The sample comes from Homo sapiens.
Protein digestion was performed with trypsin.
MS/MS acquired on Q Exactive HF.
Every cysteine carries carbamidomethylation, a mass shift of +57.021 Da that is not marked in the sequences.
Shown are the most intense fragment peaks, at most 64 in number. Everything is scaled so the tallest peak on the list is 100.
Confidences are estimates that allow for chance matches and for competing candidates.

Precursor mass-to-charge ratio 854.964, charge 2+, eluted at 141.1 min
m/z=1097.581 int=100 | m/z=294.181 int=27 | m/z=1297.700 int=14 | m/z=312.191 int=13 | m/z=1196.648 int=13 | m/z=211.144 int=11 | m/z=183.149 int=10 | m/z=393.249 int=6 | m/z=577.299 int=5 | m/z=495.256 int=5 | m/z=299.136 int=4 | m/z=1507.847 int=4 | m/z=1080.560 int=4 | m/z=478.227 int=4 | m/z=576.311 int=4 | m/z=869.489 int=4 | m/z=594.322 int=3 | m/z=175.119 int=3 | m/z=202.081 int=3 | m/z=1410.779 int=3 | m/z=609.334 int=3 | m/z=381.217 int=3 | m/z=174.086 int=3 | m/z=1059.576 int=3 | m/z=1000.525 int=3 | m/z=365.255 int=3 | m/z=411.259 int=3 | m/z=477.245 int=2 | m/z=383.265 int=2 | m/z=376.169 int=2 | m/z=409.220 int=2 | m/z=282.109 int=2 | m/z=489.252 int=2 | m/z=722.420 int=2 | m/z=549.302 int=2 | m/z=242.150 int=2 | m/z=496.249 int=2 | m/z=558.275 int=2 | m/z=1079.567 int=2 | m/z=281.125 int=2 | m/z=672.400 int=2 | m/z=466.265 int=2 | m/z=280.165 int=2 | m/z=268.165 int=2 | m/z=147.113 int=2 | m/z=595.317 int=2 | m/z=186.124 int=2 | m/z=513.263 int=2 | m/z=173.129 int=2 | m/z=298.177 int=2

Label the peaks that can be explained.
{"175.119": "y1 +R", "409.220": "y3 +FS", "609.334": "y5 +SL", "722.420": "y6 +L", "869.489": "y7 +F", "1000.525": "y8 +M", "1097.581": "y9 +P", "549.302": "y9²⁺", "1196.648": "y10 +V", "1297.700": "y11 +T", "1410.779": "y12 +L", "1507.847": "y13 +P", "202.081": "b2 +NS", "299.136": "b3 +P", "513.263": "b5 +LT", "1079.567": "y9-H2O", "1080.560": "y9-NH3", "281.125": "b3-H2O", "282.109": "b3-NH3", "495.256": "b5-H2O", "496.249": "b5-NH3", "594.322": "b6-H2O", "595.317": "b6-NH3", "174.086": "a2", "183.149": "internal PL-CO", "211.144": "internal PL", "280.165": "internal SPL-H2O", "294.181": "internal PLT-H2O", "298.177": "internal SPL", "312.191": "internal PLT", "376.169": "internal PMF", "411.259": "internal PLTV", "489.252": "internal PMFL"}

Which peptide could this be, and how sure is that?
NSPLTVPMFLSLFSR, 98%